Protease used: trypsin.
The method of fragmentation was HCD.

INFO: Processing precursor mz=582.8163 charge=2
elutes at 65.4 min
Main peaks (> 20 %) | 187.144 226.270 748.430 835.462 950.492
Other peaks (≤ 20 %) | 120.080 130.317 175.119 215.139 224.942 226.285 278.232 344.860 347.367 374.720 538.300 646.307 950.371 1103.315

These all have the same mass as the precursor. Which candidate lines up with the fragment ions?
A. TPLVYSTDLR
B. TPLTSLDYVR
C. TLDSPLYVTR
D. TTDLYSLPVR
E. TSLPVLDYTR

Best fit: C
Matched ions (b and y): 1 for A, 1 for B, 7 for C, 1 for D and 1 for E.

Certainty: 99%
Ions assigned:
175.119: y1
538.300: y4
748.430: y6
374.720: y6 2+
835.462: y7
950.492: y8
215.139: b2
187.144: a2